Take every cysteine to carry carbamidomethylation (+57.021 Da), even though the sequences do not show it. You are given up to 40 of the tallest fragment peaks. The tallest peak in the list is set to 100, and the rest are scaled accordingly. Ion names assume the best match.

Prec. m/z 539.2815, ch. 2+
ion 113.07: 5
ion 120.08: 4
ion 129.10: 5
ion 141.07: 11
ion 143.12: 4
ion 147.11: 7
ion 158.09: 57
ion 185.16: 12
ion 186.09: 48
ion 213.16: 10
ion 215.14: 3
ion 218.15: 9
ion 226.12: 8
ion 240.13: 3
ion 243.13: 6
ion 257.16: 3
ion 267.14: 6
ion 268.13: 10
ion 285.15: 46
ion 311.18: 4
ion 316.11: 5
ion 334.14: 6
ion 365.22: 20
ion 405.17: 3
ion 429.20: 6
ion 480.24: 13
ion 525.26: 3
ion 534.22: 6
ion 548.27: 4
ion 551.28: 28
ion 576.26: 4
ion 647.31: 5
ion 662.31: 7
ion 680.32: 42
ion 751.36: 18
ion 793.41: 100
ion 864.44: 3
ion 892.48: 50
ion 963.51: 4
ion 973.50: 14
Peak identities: 147.11 is y1+ +K; 218.15 is y2+ +A; 365.22 is y3+ +F; 480.24 is y4+ +D; 551.28 is y5+ +A; 680.32 is y6+ +E; 793.41 is y7+ +L; 892.48 is y8+ +V; 963.51 is y9+ +A; 186.09 is b2+ +NA; 285.15 is b3+ +V; 129.10 is y1-H2O+; 662.31 is y6-H2O+; 267.14 is b3-H2O+; 268.13 is b3-NH3+; 158.09 is a2+; 257.16 is a3+; 185.16 is VL-CO internal; 213.16 is VL internal; 215.14 is LE-CO internal; 243.13 is LE internal; 316.11 is EAD internal; 334.14 is ADF internal; 405.17 is ADFA internal; 429.20 is LEAD internal; 120.08 is imm. F
Call: NAVLEADFAK (confident)
Modified residues: none | Molecular formula: C48H76N12O16 | Calculated mass: 1076.5502 Da | Precursor neutral mass: 1076.548 Da | Residues the ladder does not order: none

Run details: Enzyme: trypsin. Note that the instrument was Orbitrap Fusion Lumos.